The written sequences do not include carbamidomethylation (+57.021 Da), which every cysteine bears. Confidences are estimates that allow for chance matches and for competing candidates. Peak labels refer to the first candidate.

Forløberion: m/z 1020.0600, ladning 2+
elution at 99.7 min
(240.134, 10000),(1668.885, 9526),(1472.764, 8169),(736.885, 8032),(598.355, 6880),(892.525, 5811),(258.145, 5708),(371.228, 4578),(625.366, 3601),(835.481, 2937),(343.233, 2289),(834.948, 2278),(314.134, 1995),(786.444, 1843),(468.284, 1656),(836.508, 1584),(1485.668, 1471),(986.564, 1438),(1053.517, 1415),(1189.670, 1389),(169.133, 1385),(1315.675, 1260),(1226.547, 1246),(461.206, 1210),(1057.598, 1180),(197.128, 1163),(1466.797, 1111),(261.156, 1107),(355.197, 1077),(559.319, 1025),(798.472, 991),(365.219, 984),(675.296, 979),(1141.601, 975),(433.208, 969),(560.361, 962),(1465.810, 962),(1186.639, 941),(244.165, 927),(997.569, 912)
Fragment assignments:
y2 244.17
y5 598.36
y7 798.47
y10 1141.60
y13 1472.76
y13^2 736.89
y15 1668.89
y15^2 834.95
b2 258.15
b3 371.23
b4 468.28
b2-H2O 240.13
a3 343.23
int PV-CO 169.13
int PV 197.13
int PEK 355.20
int PSFE 461.21
int PSFEDV 675.30
ID: (+43.01)-TLLPVPSFEDVSIPEKPK
Match confidence: 90%
Modifications: carbamylation on the N-terminus
Chemical formula: C94H151N21O29
Theoretical neutral mass: 2038.0987 Da
Precursor error: +3.3 ppm
Protein's organism: Homo sapiens
Observed mass: 2038.105 Da

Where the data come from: The specimen is from Homo sapiens. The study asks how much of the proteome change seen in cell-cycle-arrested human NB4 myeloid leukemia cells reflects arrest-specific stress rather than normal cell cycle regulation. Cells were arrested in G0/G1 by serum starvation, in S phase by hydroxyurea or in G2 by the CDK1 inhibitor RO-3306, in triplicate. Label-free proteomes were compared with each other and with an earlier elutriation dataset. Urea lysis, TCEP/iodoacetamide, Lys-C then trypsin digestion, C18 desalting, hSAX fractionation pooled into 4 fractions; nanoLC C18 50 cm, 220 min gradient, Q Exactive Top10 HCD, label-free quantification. Recorded for this sample: strain: NB4; material: cells; medium: RPMI-1640; method: label-free nanoLC-MS/MS, Q Exactive, Top10 HCD. Proteolytic enzyme: trypsin. Dissociation method: HCD.